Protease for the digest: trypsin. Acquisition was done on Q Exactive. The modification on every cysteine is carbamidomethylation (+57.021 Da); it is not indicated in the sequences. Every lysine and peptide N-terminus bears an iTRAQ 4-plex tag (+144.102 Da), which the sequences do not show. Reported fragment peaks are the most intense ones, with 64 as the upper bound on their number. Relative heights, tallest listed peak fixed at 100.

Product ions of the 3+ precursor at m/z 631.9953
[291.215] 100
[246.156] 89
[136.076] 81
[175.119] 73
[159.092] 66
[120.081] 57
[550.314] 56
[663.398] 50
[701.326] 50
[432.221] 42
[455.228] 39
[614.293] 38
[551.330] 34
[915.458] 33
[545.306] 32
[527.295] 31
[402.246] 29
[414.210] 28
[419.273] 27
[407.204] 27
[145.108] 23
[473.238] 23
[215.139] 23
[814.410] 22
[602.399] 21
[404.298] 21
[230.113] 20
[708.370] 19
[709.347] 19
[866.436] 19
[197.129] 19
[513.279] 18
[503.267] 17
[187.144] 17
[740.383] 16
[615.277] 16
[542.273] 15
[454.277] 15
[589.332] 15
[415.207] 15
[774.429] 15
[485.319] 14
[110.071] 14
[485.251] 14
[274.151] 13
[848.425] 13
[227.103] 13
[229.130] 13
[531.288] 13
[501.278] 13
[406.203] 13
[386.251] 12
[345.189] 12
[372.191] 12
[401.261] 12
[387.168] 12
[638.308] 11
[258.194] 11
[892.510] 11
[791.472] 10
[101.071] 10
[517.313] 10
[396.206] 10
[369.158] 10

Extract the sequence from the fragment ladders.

Precursor neutral mass is 1892.964 Da (m/z 631.9953, charge state 3+).

y ladder (C-terminus first), start = water + proton (19.018):
y1 175.119: +156.101 = R
y3 485.251: +310.132 = possibly F + Y
y4 614.293: +129.042 = E
y5 701.326: +87.033 = S
y6 814.410: +113.084 = L/I
y7 915.458: +101.048 = T
The gap from the last y ion to the whole peptide (MH+) is 978.51, which corresponds to an unassigned stretch

b series | from N-terminus | start H+ (1.007):
b1 274.151: +273.144 = E with the terminal +144.10
b2 345.189: +71.038 = A
b3 432.221: +87.032 = S
b4 545.306: +113.085 = L/I
b5 708.370: +163.064 = Y
b7 866.436: +158.066 = possibly A + S, or G + T

Given the precursor mass, the b ion at 866.436 and the y ion at 915.458 break bonds that are 113.08 apart: L/I

Putting the steps together: EASLY[gap 158.066]LTLSE[gap 310.132]R. This is not a full sequence. I and L are not distinguished.

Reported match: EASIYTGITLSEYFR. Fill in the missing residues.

The gap of 158.066 is TG, calculated 158.069.
The gap of 310.132 is YF, calculated 310.132.
Its calculated mass is 1892.964 Da, and the precursor gives 1892.964.

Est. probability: 99%
Interpreted peaks: 120.081 [F immonium] | 136.076 [Y immonium] | 145.108 [tag ion] | 175.119 [y1] | 187.144 [internal-IT-CO] | 197.129 [internal-IT-H2O] | 215.139 [internal-IT] | 246.156 [a1] | 274.151 [b1] | 345.189 [b2] | 414.210 [b3-H2O] | 432.221 [b3] | 485.251 [y3] | 517.313 [a4] | 527.295 [b4-H2O] | 545.306 [b4] | 614.293 [y4] | 701.326 [y5] | 708.370 [b5] | 814.410 [y6] | 848.425 [b7-H2O] | 866.436 [b7] | 915.458 [y7]